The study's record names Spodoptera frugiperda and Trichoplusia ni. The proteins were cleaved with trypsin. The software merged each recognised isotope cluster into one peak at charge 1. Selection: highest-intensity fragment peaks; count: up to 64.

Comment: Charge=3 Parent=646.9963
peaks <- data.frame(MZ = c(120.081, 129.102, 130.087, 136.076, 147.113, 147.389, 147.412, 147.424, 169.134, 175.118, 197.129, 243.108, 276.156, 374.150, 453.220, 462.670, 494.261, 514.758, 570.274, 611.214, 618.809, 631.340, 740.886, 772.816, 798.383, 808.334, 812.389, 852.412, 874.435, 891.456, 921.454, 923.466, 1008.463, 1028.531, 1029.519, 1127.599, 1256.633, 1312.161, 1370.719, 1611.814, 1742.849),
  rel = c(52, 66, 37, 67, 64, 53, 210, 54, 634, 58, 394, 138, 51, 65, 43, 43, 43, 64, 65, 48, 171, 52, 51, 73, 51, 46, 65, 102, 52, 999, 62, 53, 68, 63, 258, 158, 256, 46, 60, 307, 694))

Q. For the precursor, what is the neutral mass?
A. 1937.967 Da, which is the difference m/z − 1.00728 multiplied by 3.

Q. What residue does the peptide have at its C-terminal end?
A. It is lysine (K).

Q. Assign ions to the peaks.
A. 129.102 [y1-H2O]; 130.087 [y1-NH3]; 136.076 [Imm-Y]; 147.113 [y1]; 169.134 [a2]; 197.129 [b2]; 243.108 [internal NQ]; 276.156 [y2]; 374.150 [internal MNQ]; 514.758 [y8++]; 570.274 [b5]; 631.340 [y5]; 740.886 [y12-NH3++]; 812.389 [b7]; 874.435 [y7-NH3]; 891.456 [y7]; 921.454 [y15++]; 1028.531 [y8]; 1127.599 [y9]; 1256.633 [y10]; 1611.814 [y13]; 1742.849 [y14]

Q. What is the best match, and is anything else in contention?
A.
- PVMNQIEVHPYLNQEK | confident

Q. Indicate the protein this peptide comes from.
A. Aldose reductase-like (LOC113507907, A0A7E5X2H5, Trichoplusia ni), residues 179 to 194.

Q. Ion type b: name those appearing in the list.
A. b2, b5 and b7.